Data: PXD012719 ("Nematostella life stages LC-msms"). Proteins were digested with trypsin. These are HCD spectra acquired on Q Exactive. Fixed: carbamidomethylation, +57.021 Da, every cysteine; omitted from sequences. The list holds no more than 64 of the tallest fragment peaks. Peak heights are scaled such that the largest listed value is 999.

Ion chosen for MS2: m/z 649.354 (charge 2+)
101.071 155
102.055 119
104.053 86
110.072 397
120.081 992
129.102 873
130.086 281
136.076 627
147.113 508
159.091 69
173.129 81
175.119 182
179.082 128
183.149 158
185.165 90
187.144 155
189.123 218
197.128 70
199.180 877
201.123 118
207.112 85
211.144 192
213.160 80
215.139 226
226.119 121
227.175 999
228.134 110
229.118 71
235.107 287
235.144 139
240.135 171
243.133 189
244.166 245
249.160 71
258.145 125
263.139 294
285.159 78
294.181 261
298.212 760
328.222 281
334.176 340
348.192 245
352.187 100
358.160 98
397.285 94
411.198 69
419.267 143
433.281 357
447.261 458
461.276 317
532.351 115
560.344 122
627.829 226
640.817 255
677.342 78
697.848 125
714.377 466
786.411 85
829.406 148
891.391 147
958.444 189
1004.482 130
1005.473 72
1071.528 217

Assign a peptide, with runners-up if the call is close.
LLLEDPDQNLK (prob. 99%)

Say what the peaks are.
y1: 147.11
y6: 714.38
y7: 829.41
y8: 958.44
y9: 1071.53
b2: 227.18
y1-H2O: 129.10
y1-NH3: 130.09
a2: 199.18
LED internal: 358.16
imm. Q: 101.07
imm. E: 102.06

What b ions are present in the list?
b2.